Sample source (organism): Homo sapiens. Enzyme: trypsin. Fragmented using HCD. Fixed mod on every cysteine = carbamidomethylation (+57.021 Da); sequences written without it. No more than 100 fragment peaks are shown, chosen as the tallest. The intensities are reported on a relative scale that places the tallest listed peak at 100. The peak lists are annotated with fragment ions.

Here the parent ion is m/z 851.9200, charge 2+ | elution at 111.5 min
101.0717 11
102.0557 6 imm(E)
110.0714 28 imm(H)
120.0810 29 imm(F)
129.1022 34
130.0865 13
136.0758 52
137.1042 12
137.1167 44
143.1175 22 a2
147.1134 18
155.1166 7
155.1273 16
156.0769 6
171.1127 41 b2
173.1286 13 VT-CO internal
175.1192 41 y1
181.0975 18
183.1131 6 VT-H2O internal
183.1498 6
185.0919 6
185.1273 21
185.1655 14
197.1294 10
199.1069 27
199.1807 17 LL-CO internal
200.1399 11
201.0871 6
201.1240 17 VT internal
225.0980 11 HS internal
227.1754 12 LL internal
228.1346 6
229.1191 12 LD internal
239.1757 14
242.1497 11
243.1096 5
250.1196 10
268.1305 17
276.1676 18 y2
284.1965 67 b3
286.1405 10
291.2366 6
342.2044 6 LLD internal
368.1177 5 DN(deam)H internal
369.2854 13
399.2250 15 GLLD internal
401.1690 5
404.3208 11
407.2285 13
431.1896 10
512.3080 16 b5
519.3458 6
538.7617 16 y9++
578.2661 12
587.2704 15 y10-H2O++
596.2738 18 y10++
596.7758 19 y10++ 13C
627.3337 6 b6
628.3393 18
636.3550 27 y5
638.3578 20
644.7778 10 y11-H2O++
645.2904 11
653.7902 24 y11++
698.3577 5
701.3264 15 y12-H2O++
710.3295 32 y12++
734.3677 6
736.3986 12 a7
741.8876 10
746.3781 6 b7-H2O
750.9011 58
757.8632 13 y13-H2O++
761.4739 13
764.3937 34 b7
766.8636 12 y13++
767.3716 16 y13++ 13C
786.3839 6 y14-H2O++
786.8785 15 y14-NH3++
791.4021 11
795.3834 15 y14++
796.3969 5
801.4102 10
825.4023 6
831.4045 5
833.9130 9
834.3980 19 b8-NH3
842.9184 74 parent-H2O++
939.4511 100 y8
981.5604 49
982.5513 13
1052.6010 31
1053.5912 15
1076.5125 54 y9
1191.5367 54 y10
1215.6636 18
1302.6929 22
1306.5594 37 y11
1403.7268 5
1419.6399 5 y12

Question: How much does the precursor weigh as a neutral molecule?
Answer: Take the m/z, subtract 1.00728, multiply what remains by 2, and you get 1701.825 Da.

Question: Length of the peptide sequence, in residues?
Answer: A total of 15 residues.

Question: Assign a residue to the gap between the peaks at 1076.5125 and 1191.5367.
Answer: Between the peaks lies a gap of 115.0242, matching asparagine (N) with deamidation, for which the residue mass is 115.0269.

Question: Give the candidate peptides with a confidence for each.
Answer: LGLLDN(deam)HSSEFNVTR - 99%

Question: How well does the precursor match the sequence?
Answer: Calc. m/z 851.9234, error -4.0 ppm.

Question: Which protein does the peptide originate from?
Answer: Lon protease homolog, mitochondrial (LONP1, P36776), residues 445 to 459.

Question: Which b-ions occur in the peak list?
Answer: b2, b3, b5, b6 and b7.

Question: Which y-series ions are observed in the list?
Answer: y1, y2, y5, y8, y9, y10, y11, y12, y13 and y14.